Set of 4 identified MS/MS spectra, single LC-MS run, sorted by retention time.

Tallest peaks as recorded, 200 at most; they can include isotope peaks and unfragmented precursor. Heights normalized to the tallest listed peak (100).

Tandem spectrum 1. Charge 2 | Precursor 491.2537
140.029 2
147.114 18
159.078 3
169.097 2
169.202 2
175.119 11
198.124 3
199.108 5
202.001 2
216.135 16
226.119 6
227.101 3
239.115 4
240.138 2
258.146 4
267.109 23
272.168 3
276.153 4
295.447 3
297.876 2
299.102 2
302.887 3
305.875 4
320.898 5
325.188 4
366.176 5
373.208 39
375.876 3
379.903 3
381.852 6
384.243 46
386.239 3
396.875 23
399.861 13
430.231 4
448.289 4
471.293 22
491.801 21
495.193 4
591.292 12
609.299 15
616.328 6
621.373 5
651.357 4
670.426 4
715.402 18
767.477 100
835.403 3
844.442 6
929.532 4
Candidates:
- HEVKDPEK, probability 99%
Peak identities: 147.11 y1; 239.12 a2; 258.15 y2-H2O; 267.11 b2; 276.15 y2; 366.18 b3; 373.21 y3; 591.29 b5-H2O; 609.30 b5; 616.33 y5; 715.40 y6; 835.40 b7; 844.44 y7

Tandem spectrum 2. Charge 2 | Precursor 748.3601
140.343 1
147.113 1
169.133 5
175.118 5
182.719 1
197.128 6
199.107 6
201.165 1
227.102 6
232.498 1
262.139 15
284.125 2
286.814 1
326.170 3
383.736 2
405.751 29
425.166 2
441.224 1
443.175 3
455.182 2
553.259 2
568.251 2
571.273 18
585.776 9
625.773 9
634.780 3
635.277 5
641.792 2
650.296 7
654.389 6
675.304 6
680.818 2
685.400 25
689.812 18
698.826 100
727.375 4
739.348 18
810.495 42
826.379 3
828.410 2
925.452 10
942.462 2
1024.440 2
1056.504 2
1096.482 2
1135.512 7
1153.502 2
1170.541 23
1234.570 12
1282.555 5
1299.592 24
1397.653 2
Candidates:
- VPEGGNNTRPPDDK, probability 99%
Peak identities: 147.11 y1; 169.13 a2; 197.13 b2; 199.11 PE-CO internal; 227.10 PE internal; 262.14 y2; 284.13 PEG internal; 326.17 b3; 425.17 PPDD internal; 553.26 y5-H2O; 571.27 y5; 585.78 y11^2+; 641.79 y12-NH3^2+; 650.30 y12^2+; 675.30 b13^2+; 689.81 y13-H2O^2+; 698.83 y13^2+; 727.38 y6; 739.35 precursor-H2O^2+; 828.41 y7; 925.45 b9; 942.46 y8; 1056.50 y9; 1170.54 y11; 1234.57 b12; 1282.56 y12-NH3; 1299.59 y12

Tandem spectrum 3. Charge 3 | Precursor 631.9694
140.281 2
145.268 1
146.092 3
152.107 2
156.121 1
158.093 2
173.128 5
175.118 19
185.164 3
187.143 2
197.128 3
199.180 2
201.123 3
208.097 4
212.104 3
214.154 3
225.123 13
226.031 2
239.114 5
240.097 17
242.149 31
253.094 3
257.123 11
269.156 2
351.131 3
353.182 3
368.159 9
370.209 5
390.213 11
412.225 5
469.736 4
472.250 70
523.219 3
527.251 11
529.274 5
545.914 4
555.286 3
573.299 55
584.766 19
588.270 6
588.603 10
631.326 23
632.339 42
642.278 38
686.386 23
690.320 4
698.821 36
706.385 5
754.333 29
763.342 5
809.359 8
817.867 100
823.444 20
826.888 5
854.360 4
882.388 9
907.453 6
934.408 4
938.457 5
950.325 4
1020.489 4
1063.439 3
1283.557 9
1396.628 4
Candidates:
- LQQQLDDDDHLTPAER, probability 99%
Peak identities: 158.09 y1-NH3; 175.12 y1; 214.15 a2; 225.12 b2-NH3; 242.15 b2; 253.09 DH internal; 257.12 QQ internal; 353.18 b3-NH3; 370.21 b3; 412.23 y7^2+; 469.74 y8^2+; 472.25 y4; 527.25 y9^2+; 555.29 y5-H2O; 573.30 y5; 584.77 y10^2+; 642.28 y11^2+; 686.39 y6; 698.82 y12^2+; 754.33 y13-NH3^2+; 817.87 y14-H2O^2+; 823.44 y7; 826.89 y14^2+; 882.39 y15-NH3^2+; 938.46 y8; 1283.56 y11; 1396.63 y12

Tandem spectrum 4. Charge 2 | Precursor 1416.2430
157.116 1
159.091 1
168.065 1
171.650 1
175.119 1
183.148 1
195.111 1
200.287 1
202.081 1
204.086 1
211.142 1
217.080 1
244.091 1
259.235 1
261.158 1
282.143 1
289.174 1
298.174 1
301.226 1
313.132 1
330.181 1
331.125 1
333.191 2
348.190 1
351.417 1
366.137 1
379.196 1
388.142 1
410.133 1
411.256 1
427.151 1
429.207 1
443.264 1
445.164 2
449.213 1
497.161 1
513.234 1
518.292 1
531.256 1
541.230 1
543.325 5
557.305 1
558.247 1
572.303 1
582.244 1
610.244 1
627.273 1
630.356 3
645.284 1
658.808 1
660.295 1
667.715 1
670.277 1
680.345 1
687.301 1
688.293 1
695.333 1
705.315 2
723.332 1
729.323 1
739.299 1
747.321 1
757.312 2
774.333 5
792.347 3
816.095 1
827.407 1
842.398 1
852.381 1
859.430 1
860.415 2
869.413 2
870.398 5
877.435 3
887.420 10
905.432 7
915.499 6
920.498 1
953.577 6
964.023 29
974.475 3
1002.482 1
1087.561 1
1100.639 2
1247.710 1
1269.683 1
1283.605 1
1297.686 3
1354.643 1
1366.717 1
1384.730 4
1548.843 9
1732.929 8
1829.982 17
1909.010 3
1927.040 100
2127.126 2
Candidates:
- FLGGSNESLPPPSPGFFFPLLSPLWK, probability 90%
Peak identities: 159.09 immonium W; 183.15 LP-CO internal; 195.11 PP internal; 202.08 SN internal; 211.14 LP internal; 217.08 ES internal; 244.09 NE internal; 261.16 b2; 282.14 PPS internal; 298.17 SLP internal; 331.13 SNE internal; 333.19 y2; 379.20 PPPS internal; 388.14 GSNE internal; 411.26 PLLS internal; 449.21 PGFF internal; 543.33 y4; 630.36 y5; 687.30 b7-H2O; 688.29 b7-NH3; 705.32 b7; 774.33 b8-H2O; 792.35 b8; 877.44 a9; 887.42 b9-H2O; 905.43 b9; 915.50 y16^2+; 953.58 y8; 964.02 y17^2+; 1002.48 b10; 1100.64 y9; 1247.71 y10; 1283.61 b13; 1548.84 y13; 1732.93 y15; 1829.98 y16; 1909.01 y17-H2O; 1927.04 y17

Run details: Sample source (organism): Arabidopsis thaliana. The study maps the protein interaction landscape of the plant SnRK1 kinase complex in Arabidopsis. This part holds affinity purification–mass spectrometry runs of GSrhino-tagged SnRK1 subunits and interactors, expressed in cell cultures or seedlings, with some experiments using DSP cross-linking or digitonin. Proteins were proteolysed with trypsin.